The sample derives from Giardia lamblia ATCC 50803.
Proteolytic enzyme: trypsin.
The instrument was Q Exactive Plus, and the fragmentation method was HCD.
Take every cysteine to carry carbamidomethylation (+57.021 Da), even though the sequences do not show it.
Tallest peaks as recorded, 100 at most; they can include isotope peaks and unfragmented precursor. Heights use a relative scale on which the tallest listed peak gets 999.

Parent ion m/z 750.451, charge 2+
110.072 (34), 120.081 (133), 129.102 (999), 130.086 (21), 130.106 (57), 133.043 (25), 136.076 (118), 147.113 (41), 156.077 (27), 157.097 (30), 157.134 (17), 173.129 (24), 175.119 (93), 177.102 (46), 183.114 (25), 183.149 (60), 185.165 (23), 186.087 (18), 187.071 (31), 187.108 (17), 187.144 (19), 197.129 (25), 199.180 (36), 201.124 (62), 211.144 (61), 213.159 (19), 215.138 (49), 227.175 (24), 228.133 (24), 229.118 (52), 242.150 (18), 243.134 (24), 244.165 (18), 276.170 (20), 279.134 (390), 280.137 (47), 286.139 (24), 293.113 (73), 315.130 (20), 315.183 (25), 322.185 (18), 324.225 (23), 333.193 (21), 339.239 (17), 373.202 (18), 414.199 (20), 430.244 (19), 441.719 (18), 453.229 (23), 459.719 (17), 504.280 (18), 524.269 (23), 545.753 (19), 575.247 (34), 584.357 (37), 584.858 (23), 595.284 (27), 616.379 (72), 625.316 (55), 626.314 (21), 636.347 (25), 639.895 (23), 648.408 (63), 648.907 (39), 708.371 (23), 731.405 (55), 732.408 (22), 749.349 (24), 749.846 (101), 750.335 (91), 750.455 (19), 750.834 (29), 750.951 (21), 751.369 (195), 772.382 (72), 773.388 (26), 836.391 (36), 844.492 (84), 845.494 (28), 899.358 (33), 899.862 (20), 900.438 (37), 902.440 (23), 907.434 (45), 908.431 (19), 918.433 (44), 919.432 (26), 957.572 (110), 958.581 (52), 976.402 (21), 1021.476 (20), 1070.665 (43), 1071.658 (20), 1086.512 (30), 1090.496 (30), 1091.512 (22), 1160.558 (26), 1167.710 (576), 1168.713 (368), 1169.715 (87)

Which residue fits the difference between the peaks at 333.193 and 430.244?
The gap is 97.051, which matches proline (P), residue mass 97.053.

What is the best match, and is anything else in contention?
GFKPILLDNTIIR (0.99)

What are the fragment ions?
y1 = 175.119; y5 = 616.379; y6 = 731.405; y7 = 844.492; y8 = 957.572; y9 = 1070.665; y10 = 1167.710; y10^2 = 584.357; y11^2 = 648.408; b3 = 333.193; b4 = 430.244; y11-17^2 = 639.895; b3-18 = 315.183; a2 = 177.102; precursor^2 = 750.455; KPI internal = 339.239; immonium F = 120.081; y10^2 iso1 = 584.858; y11^2 iso1 = 648.907; y6 iso1 = 732.408; precursor^2 iso1 = 750.951; y7 iso1 = 845.494; y8 iso1 = 958.581; y10 iso1 = 1168.713; y10 iso2 = 1169.715